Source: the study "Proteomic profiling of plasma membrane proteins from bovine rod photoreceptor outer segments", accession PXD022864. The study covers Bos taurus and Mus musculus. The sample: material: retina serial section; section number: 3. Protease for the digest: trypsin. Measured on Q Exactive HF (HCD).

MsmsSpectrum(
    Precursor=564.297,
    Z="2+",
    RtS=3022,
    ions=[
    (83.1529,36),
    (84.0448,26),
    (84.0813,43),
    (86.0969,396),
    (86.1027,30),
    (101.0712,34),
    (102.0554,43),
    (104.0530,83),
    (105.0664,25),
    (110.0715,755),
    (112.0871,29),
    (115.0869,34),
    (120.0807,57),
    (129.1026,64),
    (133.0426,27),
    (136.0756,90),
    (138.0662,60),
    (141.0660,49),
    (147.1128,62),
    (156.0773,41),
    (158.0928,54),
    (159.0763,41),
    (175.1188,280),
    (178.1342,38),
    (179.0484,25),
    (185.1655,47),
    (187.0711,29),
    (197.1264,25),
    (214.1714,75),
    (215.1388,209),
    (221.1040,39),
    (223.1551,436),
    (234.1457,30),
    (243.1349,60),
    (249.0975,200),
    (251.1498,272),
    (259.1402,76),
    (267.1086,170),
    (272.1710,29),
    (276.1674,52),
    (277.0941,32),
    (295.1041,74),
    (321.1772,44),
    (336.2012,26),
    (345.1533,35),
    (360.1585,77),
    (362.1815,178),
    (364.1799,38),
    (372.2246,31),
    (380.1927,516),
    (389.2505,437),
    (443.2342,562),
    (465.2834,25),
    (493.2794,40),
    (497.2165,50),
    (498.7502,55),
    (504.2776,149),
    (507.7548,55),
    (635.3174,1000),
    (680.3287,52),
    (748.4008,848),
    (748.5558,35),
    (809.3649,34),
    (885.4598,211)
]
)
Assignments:
| m/z | ion |
|---|---|
| 84.04 | imm. E-H2O |
| 86.10 | imm. L/I |
| 102.06 | imm. E |
| 104.05 | imm. M |
| 110.07 | imm. H |
| 112.09 | imm. R-NH3 |
| 158.09 | y_1-NH3 |
| 175.12 | y_1 |
| 215.14 | a_2 |
| 223.16 | int HI-CO |
| 243.13 | b_2 |
| 249.10 | int EH-H2O |
| 251.15 | int HI |
| 259.14 | y_2-NH3 |
| 267.11 | int EH |
| 276.17 | y_2 |
| 360.16 | int IMD |
| 362.18 | b_3-H2O |
| 372.22 | y_3-NH3 |
| 380.19 | b_3 |
| 389.25 | y_3 |
| 443.23 | y_7²⁺ |
| 465.28 | a_4 |
| 493.28 | b_4 |
| 497.22 | int HIMD |
| 498.75 | y_8-H2O²⁺ |
| 504.28 | y_4 |
| 507.75 | y_8²⁺ |
| 635.32 | y_5 |
| 748.40 | y_6 |
| 885.46 | y_7 |
Top candidate: LEHIMDLTR
Probability: 99%
Share of listed intensity explained: 84%; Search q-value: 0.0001; Neutral mass: 1126.579 Da; Order not fixed by the main ion series: none